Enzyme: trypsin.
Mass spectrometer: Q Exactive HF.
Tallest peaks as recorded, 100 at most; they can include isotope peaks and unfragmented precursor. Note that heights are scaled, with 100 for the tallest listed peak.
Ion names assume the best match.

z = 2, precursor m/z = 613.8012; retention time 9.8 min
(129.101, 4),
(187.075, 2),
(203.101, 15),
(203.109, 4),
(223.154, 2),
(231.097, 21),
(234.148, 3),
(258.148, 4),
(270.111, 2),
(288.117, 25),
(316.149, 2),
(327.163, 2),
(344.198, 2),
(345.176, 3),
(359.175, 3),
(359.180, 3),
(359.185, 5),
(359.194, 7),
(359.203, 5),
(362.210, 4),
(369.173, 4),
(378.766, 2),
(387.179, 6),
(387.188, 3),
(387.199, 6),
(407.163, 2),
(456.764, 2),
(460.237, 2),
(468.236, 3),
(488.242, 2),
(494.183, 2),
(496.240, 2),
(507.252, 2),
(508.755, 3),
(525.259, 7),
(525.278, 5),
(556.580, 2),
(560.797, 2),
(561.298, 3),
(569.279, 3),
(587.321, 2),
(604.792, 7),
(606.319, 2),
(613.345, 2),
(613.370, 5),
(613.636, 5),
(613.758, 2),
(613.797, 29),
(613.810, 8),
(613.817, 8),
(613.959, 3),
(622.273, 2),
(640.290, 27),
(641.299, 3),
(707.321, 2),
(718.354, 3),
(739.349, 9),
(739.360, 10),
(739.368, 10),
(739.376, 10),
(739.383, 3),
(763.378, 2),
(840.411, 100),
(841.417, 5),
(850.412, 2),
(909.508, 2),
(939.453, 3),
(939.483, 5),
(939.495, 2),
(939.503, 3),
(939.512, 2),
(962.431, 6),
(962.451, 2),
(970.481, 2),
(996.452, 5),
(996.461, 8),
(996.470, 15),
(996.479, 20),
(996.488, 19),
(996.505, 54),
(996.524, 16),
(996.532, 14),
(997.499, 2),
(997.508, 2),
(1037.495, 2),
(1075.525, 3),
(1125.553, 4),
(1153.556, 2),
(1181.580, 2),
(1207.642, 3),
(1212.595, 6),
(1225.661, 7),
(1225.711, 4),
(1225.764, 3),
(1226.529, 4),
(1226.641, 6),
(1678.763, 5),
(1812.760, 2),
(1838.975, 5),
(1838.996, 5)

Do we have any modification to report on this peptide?
Modifications to report: none.

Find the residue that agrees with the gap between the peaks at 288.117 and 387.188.
For a gap of 99.071, the match is valine (V), with residue mass 99.068.

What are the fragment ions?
{"234.148": "y2 +SK", "362.210": "y3 +Q", "525.259": "y4 +Y", "640.290": "y5 +D", "739.360": "y6 +V", "840.411": "y7 +T", "939.483": "y8 +V", "996.505": "y9 +G", "1125.553": "y10 +E", "231.097": "b2 +TE", "288.117": "b3 +G", "387.188": "b4 +V", "488.242": "b5 +T", "129.101": "y1-H2O", "344.198": "y3-H2O", "345.176": "y3-NH3", "507.252": "y4-H2O", "622.273": "y5-H2O", "270.111": "b3-H2O", "369.173": "b4-H2O", "203.101": "a2", "359.194": "a4", "604.792": "prec-H2O²⁺", "613.797": "prec²⁺", "258.148": "internal GVT", "316.149": "internal TVD", "641.299": "y5+i", "841.417": "y7+i"}

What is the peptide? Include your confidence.
TEGVTVDYQSK
Confidence in the match: very strong

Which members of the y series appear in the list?
y2, y3, y4, y5, y6, y7, y8, y9 and y10.

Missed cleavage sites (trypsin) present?
No, none.

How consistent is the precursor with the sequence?
A theoretical m/z of 613.7986 puts the error at +4.2 ppm.

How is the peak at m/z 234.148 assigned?
The signal at m/z 234.148 corresponds to y2, namely the last 2 residues (SK), charge 1+.